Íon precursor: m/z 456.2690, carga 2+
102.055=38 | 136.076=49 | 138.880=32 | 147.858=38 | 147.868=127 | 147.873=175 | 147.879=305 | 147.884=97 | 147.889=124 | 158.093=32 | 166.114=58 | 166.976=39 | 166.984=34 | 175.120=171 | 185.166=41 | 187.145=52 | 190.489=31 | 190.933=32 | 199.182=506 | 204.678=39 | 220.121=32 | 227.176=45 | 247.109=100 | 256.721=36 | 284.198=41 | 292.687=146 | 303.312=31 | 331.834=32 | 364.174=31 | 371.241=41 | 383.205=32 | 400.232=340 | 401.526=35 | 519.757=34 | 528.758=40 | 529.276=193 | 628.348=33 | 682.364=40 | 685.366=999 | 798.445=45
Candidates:
1. LIGVEPAGR | 99%
Modifications: none | Calculated mass: 910.5236 Da | Precursor mass error: -0.2 ppm | Cleavages seen: 6 of 8 | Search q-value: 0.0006 | Taxon: Nitratidesulfovibrio vulgaris | Precursor neutral mass: 910.523 Da | Residues whose order the peaks leave open: P6-G8
Fragment annotation: 685.366 = y(7), 199.182 = a(2), 400.232 = y(4), 529.276 = y(5), 175.120 = y(1), 798.445 = y(8), 227.176 = b(2), 284.198 = b(3), 102.055 = imm(E), 628.348 = y(6), 158.093 = y(1)-NH3, 383.205 = y(4)-NH3

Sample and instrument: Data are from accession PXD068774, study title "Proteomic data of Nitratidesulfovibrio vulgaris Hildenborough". The sample analysed here came from Nitratidesulfovibrio vulgaris str. Hildenborough. The sample: strain: Hildenborough DSM 644; material: whole cell pellet; treatment: no sulfamethoxazole; dose: 0 µM; medium: hydrogen, acetate, sulfate; time: day 31, late stationary phase; extract: tryptic digest of crude extract. enzyme=trypsin. Instrument: Orbitrap Fusion, HCD.